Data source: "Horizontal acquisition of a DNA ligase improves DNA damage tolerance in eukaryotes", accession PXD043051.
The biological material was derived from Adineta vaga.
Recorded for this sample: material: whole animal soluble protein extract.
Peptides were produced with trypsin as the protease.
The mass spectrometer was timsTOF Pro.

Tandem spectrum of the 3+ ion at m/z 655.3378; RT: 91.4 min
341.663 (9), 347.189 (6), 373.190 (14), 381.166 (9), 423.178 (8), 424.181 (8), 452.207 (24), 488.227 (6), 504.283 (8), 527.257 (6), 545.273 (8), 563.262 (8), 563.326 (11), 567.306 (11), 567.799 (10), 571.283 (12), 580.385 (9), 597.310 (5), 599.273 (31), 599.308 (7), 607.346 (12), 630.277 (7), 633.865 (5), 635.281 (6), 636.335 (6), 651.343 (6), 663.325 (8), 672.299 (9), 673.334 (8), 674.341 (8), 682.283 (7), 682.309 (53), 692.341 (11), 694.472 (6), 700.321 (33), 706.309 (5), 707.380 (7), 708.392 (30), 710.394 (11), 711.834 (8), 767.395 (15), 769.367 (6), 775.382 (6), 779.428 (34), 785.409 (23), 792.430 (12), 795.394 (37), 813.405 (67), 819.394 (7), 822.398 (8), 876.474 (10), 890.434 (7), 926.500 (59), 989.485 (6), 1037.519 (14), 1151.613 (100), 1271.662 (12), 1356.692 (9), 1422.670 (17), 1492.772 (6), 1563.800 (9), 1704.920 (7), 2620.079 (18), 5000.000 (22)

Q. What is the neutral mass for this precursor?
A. Neutral mass = 3 × (m/z − 1.00728) = 1962.992 Da.

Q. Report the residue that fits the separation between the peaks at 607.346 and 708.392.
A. A residue mass of 101.048, that of threonine (T), matches the observed gap of 101.046.

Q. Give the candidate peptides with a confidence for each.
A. HGWAFTIPQFATFLAEK (99%)

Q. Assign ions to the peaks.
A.
1151.613: y10
813.405: b7
926.500: y8
682.309: b6-H2O
795.394: b7-H2O
779.428: y7
700.321: b6
599.273: b5
708.392: y6
452.207: b4
785.409: a7
1037.519: y9-NH3
373.190: internal-PQF
607.346: y5
792.430: y14++
692.341: internal-PQFATF
567.306: y10-H2O++
567.799: y10-NH3++
341.663: b6-H2O++
381.166: b3
545.273: internal-PQFAT
347.189: y3

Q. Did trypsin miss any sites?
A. None present.

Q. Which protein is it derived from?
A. Tr-type G domain-containing protein (XAT740_LOCUS59018, A0A816GB00, Adineta ricciae), residues 142 to 158; the same sequence is also encoded elsewhere (other genes: 1).